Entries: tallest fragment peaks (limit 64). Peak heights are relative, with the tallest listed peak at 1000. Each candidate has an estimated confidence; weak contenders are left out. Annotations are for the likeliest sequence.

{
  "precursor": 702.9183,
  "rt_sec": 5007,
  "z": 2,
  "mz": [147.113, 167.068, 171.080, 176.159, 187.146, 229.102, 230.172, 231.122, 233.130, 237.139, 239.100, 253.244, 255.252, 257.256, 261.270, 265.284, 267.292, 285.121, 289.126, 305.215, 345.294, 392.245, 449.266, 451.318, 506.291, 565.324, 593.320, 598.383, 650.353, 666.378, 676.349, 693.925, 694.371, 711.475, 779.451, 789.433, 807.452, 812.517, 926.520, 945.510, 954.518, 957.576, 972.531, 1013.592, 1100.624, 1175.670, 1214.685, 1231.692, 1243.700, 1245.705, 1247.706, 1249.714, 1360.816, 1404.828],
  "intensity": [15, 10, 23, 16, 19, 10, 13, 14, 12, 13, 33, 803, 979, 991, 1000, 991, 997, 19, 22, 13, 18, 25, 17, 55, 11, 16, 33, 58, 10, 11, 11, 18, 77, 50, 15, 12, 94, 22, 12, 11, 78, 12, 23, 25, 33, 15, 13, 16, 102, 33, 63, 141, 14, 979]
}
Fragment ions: y1 +K[TMTpro] at 451.318 | y2 +F at 598.383 | y3 +L at 711.475 | y4 +T at 812.517 | y7 +GGS at 1013.592 | b1 +[TMTpro]-S at 392.245 | b2 +G at 449.266 | b3 +G at 506.291 | b4 +S at 593.320 | b5 +T at 694.371 | b6 +L at 807.452 | b7 +F at 954.518 | b6-H2O at 789.433 | a4 at 565.324 | a6 at 779.451 | a7 at 926.520 | parent at 1404.828 | whole tag at 305.215
Peptide matches:
1. [TMTpro]-SGGSTLFK[TMTpro] (90%)
Chemical formula: C51[13C]14H107N11[15N]4O18; Precursor mass error: -3.5 ppm; Cleavage: one end was not made by the enzyme; Residues the ladder does not order: none

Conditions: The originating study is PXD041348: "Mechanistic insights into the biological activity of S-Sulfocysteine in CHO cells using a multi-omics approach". The sample was prepared from Cricetulus griseus. Sample conditions: run type: fraction series; strain: CHO-K1 GS; material: cells; extract: tryptic peptides, high pH reversed-phase fraction; fraction: fraction 4. Digestion enzyme: trypsin. Instrument: timsTOF Pro.